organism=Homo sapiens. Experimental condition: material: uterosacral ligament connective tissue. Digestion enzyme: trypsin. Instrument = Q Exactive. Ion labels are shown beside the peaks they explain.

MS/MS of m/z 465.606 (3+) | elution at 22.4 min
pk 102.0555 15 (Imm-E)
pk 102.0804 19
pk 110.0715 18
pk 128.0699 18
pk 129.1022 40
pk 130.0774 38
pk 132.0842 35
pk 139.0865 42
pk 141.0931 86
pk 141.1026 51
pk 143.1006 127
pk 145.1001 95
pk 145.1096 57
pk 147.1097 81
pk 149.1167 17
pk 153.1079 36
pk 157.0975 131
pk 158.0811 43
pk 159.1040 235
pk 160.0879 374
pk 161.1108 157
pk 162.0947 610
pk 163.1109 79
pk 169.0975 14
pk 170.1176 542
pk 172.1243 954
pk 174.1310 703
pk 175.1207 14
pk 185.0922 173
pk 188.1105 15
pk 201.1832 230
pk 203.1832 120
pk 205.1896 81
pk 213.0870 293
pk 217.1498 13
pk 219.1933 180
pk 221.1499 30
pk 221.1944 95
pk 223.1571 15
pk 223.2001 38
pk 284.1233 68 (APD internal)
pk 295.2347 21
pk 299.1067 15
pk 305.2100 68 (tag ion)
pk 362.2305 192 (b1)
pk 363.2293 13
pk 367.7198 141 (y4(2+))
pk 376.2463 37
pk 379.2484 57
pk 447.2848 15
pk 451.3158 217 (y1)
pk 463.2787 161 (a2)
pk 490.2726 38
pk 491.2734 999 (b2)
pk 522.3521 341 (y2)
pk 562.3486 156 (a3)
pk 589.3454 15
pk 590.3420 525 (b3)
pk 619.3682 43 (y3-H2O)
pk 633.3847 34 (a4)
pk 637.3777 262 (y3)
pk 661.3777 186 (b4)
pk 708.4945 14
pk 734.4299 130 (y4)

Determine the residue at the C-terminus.
K, that is, lysine.

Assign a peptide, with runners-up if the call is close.
#1 [iTRAQ8plex]-GEVAPDAK[iTRAQ8plex], 0.99

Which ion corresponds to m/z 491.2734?
At m/z 491.2734: b2, corresponding to the first 2 residues (GE), charge 1+.

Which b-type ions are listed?
b1, b2, b3 and b4.